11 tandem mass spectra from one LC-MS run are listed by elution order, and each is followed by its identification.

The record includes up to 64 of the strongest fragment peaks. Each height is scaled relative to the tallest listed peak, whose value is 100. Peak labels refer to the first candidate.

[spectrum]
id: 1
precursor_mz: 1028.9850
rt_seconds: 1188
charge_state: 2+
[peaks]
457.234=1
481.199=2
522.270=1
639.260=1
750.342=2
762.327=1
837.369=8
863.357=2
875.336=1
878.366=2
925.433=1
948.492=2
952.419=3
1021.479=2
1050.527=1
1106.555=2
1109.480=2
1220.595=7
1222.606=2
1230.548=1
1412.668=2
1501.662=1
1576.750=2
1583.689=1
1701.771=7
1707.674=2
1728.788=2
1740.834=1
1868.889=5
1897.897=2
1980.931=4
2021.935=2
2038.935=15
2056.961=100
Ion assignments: 481.199 y4, 639.260 y6 +GT, 837.369 y8 +PT, 1109.480 y11 +TGN, 1412.668 y13 +FR, 750.342 y14 2+ +S, 1728.788 y16 +QT, 457.234 b5, 948.492 b9, 1106.555 b11 +TG, 1220.595 b12 +N, 1576.750 b16, 1583.689 y15-NH3, 925.433 b18-H2O 2+, 2056.961 precursor
Possible peptides: {"SAGIQTSFRTGNPTGTYQNG": 0.90}
Elemental formula: C86H133N27O32
Calculated mass: 2055.9610 Da
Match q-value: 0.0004
From protein: Probable ATP-dependent RNA helicase DDX5 (DDX5, P17844)
Location: 551-570

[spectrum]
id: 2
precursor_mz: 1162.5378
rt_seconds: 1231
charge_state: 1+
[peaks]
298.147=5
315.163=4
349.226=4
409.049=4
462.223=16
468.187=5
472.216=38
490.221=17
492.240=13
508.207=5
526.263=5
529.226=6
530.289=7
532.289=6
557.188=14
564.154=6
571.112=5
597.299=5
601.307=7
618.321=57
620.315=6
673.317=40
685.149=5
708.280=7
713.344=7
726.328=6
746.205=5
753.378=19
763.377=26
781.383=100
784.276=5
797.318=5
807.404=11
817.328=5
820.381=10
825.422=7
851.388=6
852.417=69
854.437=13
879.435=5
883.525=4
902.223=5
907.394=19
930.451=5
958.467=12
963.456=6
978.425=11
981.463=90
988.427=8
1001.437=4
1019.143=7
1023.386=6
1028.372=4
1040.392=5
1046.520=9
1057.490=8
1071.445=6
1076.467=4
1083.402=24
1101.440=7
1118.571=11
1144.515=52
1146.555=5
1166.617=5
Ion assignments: 673.317 y5, 820.381 y6 +F, 907.394 y7 +S, 490.221 b5, 618.321 b6 +K, 781.383 b7 +Y, 852.417 b8 +A, 981.463 b9 +E, 1057.490 y9-H2O, 472.216 b5-H2O, 763.377 b7-H2O, 963.456 b9-H2O, 753.378 a7, 1144.515 precursor-H2O, 492.240 int KYAE, 526.263 int SFKY
Possible peptides: {"SPASFKYAEY": 0.99}
Elemental formula: C55H75N11O17
Calculated mass: 1161.5342 Da
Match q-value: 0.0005
From protein: Importin-5 (IPO5, O00410)
Location: 896-905

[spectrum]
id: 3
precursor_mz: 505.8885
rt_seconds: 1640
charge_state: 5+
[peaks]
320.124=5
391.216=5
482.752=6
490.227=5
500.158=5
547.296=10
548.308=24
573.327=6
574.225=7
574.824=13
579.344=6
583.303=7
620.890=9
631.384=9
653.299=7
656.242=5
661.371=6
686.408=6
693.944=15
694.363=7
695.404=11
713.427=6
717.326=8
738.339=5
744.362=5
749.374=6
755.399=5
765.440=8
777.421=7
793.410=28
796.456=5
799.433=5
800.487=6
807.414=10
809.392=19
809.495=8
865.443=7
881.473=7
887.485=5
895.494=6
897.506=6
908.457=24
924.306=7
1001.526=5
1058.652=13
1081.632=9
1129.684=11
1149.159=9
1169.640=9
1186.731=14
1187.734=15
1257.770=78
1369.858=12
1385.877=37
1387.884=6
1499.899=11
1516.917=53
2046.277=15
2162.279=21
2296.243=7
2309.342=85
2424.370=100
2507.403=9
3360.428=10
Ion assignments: 1058.652 y8, 1186.731 y9 +K, 1257.770 y10 +A, 1385.877 y11 +K, 1516.917 y12 +M, 2162.279 y17, 1081.632 y17 2+, 2309.342 y18 +F, 2424.370 y19 +D, 620.890 y10-NH3 2+, 1499.899 y12-NH3, 547.296 int DRFK, 1187.734 y9 13C
Possible peptides: {"TDFDRFKVMKAKKMRNRIIK": 0.90}
Elemental formula: C112H193N35O27S2
Calculated mass: 2524.4247 Da
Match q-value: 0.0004
From protein: Large ribosomal subunit protein eL14 (RPL14, P50914)
Location: 105-124

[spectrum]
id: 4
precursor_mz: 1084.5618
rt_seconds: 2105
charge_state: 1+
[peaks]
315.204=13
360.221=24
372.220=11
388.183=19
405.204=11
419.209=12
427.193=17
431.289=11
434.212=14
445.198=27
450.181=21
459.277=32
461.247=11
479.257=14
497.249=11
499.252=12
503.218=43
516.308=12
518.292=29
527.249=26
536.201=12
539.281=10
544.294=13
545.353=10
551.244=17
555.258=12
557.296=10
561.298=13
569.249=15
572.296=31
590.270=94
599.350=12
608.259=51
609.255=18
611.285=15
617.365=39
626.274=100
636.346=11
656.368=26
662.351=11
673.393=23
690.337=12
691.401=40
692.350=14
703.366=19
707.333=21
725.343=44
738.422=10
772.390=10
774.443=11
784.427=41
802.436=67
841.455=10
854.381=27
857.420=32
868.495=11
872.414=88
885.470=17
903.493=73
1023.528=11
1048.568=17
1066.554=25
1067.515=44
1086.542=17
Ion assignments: 569.249 y5, 626.274 y6 +G, 725.343 y7 +V, 872.414 y8 +F, 360.221 b3 +IVF, 459.277 b4 +V, 516.308 b5 +G, 617.365 b6 +T, 802.436 b8 +GQ, 903.493 b9 +T, 551.244 y5-H2O, 608.259 y6-H2O, 609.255 y6-NH3, 707.333 y7-H2O, 854.381 y8-H2O, 599.350 b6-H2O, 656.368 b7-H2O, 784.427 b8-H2O, 885.470 b9-H2O, 774.443 a8, 1066.554 precursor-H2O, 1067.515 precursor-NH3, 388.183 int TGQT, 405.204 int FVGT
Possible peptides: {"IVFVGTGQTY": 0.99}
Elemental formula: C51H77N11O15
Calculated mass: 1083.5601 Da
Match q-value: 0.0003
From protein: Signal recognition particle receptor subunit alpha (SRPRA, P08240)
Location: 611-620

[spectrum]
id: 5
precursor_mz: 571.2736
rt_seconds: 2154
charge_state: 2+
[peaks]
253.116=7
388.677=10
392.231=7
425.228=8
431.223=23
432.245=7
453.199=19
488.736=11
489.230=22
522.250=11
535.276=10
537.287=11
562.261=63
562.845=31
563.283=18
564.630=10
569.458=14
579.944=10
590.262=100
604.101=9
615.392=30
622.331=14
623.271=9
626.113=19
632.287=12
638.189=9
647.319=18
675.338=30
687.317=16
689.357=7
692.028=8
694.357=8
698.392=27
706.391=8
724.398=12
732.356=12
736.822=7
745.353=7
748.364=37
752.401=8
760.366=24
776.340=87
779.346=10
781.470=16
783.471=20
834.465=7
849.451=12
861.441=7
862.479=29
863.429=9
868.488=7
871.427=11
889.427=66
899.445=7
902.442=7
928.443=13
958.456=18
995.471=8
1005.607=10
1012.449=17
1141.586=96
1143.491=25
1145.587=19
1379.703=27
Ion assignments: 253.116 y2 +SF, 453.199 b4, 590.262 b5 +H, 776.340 b6 +W, 388.677 b6 2+, 889.427 b7 +I, 488.736 b8 2+ +S, 871.427 b7-H2O, 958.456 b8-H2O, 861.441 a7, 562.261 precursor-H2O 2+
Possible peptides: {"DVTHHWISF": 0.99}
Elemental formula: C54H72N14O14
Calculated mass: 1140.5352 Da
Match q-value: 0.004
From protein: Protein sprouty homolog 4 (SPRY4, Q9C004)
Location: 84-92

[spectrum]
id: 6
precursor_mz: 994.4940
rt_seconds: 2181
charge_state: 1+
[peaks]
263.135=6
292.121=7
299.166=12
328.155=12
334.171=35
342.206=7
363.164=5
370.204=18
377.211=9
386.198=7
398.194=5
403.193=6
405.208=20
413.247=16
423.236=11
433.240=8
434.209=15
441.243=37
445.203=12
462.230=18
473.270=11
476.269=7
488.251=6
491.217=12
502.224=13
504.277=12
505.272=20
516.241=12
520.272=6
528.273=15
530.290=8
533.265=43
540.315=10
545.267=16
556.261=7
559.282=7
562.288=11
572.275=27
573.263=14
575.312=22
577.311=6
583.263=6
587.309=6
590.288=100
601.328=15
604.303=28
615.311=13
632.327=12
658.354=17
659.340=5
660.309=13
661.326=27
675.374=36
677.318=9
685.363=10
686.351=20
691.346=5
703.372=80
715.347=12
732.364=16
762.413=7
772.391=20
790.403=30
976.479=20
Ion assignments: 292.121 y2 +SW, 462.230 y4 +GI, 661.326 y6 +AQ, 732.364 y7 +A, 263.135 b2 +YV, 334.171 b3 +A, 405.208 b4 +A, 533.265 b5 +Q, 590.288 b6 +G, 703.372 b7 +I, 790.403 b8 +S, 715.347 y7-NH3, 516.241 b5-NH3, 572.275 b6-H2O, 573.263 b6-NH3, 685.363 b7-H2O, 686.351 b7-NH3, 772.391 b8-H2O, 377.211 a4, 505.272 a5, 562.288 a6, 675.374 a7, 762.413 a8, 976.479 precursor-H2O, 299.166 int QGI, 328.155 int AAQG, 370.204 int VAAQ, 386.198 int QGIS
Possible peptides: {"YVAAQGISW": 0.99}
Elemental formula: C47H67N11O13
Calculated mass: 993.4920 Da
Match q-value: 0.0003
From protein: Coagulation factor V (F5, P12259)
Location: 35-43

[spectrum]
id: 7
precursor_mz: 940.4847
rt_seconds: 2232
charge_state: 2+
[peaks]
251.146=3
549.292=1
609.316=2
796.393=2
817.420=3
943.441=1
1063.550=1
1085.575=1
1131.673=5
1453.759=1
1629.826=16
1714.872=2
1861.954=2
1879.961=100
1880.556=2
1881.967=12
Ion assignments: 609.316 y5, 817.420 y7 +HA, 1629.826 y15, 251.146 b2 +HL, 796.393 b7, 1063.550 b10 +PAV, 1714.872 b16, 1453.759 b14-H2O, 1879.961 precursor
Possible peptides: {"HLPAEFTPAVHASLDKF": 0.90}
Elemental formula: C88H130N22O24
Calculated mass: 1878.9628 Da
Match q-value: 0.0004
From protein: Hemoglobin subunit alpha (HBA1, P69905)
Location: 113-129

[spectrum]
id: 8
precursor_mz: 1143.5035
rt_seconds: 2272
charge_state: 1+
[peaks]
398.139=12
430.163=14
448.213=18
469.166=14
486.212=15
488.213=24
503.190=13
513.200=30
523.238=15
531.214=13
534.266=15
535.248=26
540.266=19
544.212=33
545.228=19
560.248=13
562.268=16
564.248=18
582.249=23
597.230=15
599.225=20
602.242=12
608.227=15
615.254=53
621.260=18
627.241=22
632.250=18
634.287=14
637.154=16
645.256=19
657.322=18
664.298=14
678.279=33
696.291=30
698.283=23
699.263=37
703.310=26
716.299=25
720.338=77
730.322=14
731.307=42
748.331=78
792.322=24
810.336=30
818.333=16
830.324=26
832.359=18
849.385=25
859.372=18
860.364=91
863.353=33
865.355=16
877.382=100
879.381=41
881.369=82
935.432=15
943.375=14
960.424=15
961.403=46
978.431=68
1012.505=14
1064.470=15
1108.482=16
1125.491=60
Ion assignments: 582.249 y4, 696.291 y6 +GG, 810.336 y7 +N, 881.369 y8 +A, 448.213 b4, 748.331 b7 +GGW, 877.382 b8 +E, 978.431 b9 +T, 621.260 y5-H2O, 678.279 y6-H2O, 792.322 y7-H2O, 863.353 y8-H2O, 488.213 b5-NH3, 545.228 b6-NH3, 730.322 b7-H2O, 731.307 b7-NH3, 859.372 b8-H2O, 960.424 b9-H2O, 961.403 b9-NH3, 720.338 a7, 849.385 a8, 1125.491 precursor-H2O, 430.163 int GGWE
Possible peptides: {"YVANGGWETF": 0.99}
Elemental formula: C54H70N12O16
Calculated mass: 1142.5033 Da
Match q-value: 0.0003
From protein: Elongator complex protein 3 (ELP3, Q9H9T3)
Location: 427-436

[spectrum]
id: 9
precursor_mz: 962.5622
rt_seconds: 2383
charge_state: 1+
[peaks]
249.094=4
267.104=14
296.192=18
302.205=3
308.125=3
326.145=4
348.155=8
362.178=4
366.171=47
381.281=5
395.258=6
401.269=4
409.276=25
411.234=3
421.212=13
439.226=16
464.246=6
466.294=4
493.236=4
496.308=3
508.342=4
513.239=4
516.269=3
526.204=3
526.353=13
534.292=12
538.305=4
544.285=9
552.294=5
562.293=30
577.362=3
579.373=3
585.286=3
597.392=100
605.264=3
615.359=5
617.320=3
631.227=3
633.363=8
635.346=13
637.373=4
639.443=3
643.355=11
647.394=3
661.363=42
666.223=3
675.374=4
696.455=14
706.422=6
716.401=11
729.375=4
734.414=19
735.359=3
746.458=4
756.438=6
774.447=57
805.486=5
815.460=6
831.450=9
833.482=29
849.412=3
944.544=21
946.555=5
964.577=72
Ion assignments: 302.205 y3 +IGL, 401.269 y4 +V, 597.392 y6 +PV, 696.455 y7 +V, 267.104 b2 +EH, 366.171 b3 +V, 562.293 b5 +PV, 661.363 b6 +V, 774.447 b7 +I, 831.450 b8 +G, 544.285 b5-H2O, 643.355 b6-H2O, 756.438 b7-H2O, 534.292 a5, 633.363 a6, 944.544 precursor-H2O, 296.192 int VPV, 395.258 int VPVV, 409.276 int PVVI, 466.294 int PVVIG
Possible peptides: {"EHVPVVIGL": 0.99}
Elemental formula: C45H75N11O12
Calculated mass: 961.5597 Da
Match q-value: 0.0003
From protein: Suppressor of cytokine signaling 6 (SOCS6, O14544)
Location: 207-215

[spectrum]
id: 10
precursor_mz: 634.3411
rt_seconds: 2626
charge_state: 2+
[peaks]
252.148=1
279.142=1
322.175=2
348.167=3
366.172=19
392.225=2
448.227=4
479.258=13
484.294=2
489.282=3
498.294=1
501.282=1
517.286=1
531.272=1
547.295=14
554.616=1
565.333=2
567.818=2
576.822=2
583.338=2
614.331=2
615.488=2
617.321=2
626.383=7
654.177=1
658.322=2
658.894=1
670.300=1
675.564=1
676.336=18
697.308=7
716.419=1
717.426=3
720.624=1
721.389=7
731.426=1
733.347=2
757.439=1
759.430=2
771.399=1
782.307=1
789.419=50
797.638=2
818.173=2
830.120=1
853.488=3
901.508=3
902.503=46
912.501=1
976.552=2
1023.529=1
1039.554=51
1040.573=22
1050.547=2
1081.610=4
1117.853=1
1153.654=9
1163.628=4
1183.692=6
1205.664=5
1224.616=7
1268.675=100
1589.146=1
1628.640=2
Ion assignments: 448.227 y3 +RSW, 547.295 y4 +V, 676.336 y5 +E, 789.419 y6 +L, 902.503 y7 +L, 1039.554 y8 +H, 576.822 y9 2+ +I, 366.172 b3 +DIH, 479.258 b4 +L, 721.389 b6 +LE, 976.552 b8 +VR, 658.322 y5-H2O, 567.818 y9-H2O 2+, 348.167 b3-H2O, 498.294 int LEVR, 1040.573 y8 13C
Possible peptides: {"DIHLLEVRSW": 0.99}
Elemental formula: C58H90N16O16
Calculated mass: 1266.6721 Da
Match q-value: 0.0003
From protein: Galectin-8 (LGALS8, O00214)
Location: 308-317

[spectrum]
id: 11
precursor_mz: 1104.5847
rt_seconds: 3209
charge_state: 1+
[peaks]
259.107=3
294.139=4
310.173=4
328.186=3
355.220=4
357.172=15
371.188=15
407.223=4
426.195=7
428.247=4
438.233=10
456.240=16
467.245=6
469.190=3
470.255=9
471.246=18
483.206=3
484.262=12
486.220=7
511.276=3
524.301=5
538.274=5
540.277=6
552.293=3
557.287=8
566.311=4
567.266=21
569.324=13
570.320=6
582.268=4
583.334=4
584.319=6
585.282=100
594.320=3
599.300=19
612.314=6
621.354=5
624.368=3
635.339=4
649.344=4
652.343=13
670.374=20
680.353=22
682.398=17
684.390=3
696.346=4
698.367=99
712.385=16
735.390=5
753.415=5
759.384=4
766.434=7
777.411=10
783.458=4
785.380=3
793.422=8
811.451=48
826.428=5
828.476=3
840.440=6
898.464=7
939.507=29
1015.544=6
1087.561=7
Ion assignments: 294.139 y2 +QF, 407.223 y3 +L, 649.344 y5 +EI, 777.411 y6 +Q, 328.186 b3 +EVV, 456.240 b4 +Q, 585.282 b5 +E, 698.367 b6 +I, 811.451 b7 +L, 939.507 b8 +Q, 759.384 y6-H2O, 438.233 b4-H2O, 567.266 b5-H2O, 680.353 b6-H2O, 793.422 b7-H2O, 428.247 a4, 557.287 a5, 670.374 a6, 783.458 a7, 1087.561 precursor-NH3, 357.172 int VQE, 371.188 int QEI, 470.255 int VQEI
Possible peptides: {"EVVQEILQF": 0.99}
Elemental formula: C51H81N11O16
Calculated mass: 1103.5863 Da
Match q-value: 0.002
From protein: Periplakin (PPL, O60437)
Location: 1290-1298

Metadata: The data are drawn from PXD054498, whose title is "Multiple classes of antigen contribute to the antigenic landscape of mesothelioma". Sample organism: Homo sapiens. The sample: material: pleural effusion cells; clinical group: epithelioid malignant pleural mesothelioma; extract: HLA class I peptides (W6/32 immunoprecipitation). The peptides under study were measured in the absence of a protease digestion step. Instrument | Bruker Daltonics timsTOF series.